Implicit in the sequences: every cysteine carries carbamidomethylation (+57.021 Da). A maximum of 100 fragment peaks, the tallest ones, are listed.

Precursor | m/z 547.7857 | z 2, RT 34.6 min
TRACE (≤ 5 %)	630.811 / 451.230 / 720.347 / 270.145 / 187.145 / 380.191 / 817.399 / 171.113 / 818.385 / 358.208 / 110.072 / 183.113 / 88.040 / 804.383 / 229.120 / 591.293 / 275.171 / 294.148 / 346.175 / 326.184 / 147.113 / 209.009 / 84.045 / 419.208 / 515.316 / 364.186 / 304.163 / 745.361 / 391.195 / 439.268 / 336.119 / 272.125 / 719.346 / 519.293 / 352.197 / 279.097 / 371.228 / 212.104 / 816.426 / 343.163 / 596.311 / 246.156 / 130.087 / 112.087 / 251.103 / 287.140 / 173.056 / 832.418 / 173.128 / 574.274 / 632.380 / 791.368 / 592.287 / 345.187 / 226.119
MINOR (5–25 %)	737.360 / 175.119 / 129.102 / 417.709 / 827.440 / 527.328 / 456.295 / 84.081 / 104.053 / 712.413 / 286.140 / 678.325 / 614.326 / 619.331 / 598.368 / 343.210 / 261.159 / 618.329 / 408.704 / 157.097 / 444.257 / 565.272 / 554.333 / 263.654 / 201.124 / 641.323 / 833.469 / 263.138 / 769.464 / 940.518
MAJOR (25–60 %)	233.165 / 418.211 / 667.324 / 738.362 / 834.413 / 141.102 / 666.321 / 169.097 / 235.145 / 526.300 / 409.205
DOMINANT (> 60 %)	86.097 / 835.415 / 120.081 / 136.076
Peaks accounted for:
m/z 84.045: immonium E-H2O
m/z 86.097: immonium L/I
m/z 112.087: immonium R-NH3
m/z 120.081: immonium F
m/z 175.119: y_1
m/z 233.165: a_2
m/z 261.159: b_2
m/z 270.145: int PAT
m/z 287.140: y_2-NH3
m/z 304.163: y_2
m/z 358.208: b_3
m/z 408.704: y_7-H2O²⁺
m/z 417.709: y_7²⁺
m/z 451.230: y_3
m/z 565.272: y_4
m/z 666.321: y_5
m/z 719.346: y_6-H2O
m/z 737.360: y_6
m/z 834.413: y_7
Best match: FLPATNFER
Conf.: 99%
Alternative assignments: none close
PTMs: none | Monoisotopic mass: 1093.5556 Da | Precursor error: +1.1 ppm | Intensity explained: 34% | Cleavages seen: 7 of 8 | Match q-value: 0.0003 | Neutral mass: 1093.557 Da | Order not shown by the fragments: F1-L2

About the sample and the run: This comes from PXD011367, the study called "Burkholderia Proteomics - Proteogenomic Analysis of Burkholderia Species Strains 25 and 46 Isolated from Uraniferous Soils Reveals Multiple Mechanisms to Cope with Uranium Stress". organism=Burkholderia sp. H5.7(2011). Recorded for this sample: strain: SRS-46; genome: SAMN08567954; material: cells; treatment: untreated (no uranium); dose: 0 µM uranium; time: 1 day; medium: 4 M medium with 0.04% yeast extract. Proteins were subjected to digestion with trypsin. The spectra were recorded on Q Exactive.